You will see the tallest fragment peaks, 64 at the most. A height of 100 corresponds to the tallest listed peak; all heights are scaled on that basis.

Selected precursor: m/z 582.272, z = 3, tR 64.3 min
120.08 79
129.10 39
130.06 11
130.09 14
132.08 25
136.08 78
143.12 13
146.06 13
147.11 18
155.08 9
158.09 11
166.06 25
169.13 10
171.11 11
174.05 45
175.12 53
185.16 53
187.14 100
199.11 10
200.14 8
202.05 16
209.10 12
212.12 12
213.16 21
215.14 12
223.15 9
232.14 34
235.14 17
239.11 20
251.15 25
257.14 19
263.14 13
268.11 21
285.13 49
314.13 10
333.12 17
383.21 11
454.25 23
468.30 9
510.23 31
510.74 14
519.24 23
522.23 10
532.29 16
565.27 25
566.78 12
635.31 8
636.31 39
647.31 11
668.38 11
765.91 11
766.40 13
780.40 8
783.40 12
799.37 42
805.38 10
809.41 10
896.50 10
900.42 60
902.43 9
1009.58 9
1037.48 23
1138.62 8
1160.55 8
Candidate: NW(diox)YVIHTYAGFEGR (prob. 0.90)
Molecular formula: C81H109N21O23; Backbone bonds with an ion: 8 of 13; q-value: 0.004; Protein's organism: Nitrospira moscoviensis; Residues whose order the peaks leave open: N1-W2, Y3-I5, G10-E12
Fragment ions:
120.08 79 imm. F
129.10 39 none
130.06 11 none
130.09 14 none
132.08 25 none
136.08 78 imm. Y
143.12 13 none
146.06 13 none
147.11 18 none
155.08 9 none
158.09 11 y1-NH3
166.06 25 none
169.13 10 none
171.11 11 none
174.05 45 none
175.12 53 y1
185.16 53 none
187.14 100 none
199.11 10 none
200.14 8 none
202.05 16 none
209.10 12 none
212.12 12 none
213.16 21 none
215.14 12 none
223.15 9 none
232.14 34 y2
235.14 17 none
239.11 20 none
251.15 25 none
257.14 19 none
263.14 13 none
268.11 21 none
285.13 49 none
314.13 10 none
333.12 17 b2
383.21 11 none
454.25 23 none
468.30 9 none
510.23 31 y9-H2O(2+)
510.74 14 none
519.24 23 y9(2+)
522.23 10 none
532.29 16 none
565.27 25 y5
566.78 12 y10-H2O(2+)
635.31 8 none
636.31 39 y6
647.31 11 none
668.38 11 none
765.91 11 none
766.40 13 none
780.40 8 none
783.40 12 none
799.37 42 y7
805.38 10 none
809.41 10 none
896.50 10 none
900.42 60 y8
902.43 9 none
1009.58 9 none
1037.48 23 y9
1138.62 8 none
1160.55 8 none

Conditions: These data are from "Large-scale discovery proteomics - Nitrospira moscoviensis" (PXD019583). This sample is of Nitrospira moscoviensis origin. Sample conditions: run type: fraction series; strain: M-1; genome: NZ_CP011801.1; material: cells; medium: NOB mineral salts medium with nitrite; setting: membrane bioreactor, steady state; extract: soluble protein fraction, high pH reversed-phase fractionated; fraction: high pH fraction 6. The digest was prepared with trypsin. The instrument in this experiment was Q Exactive.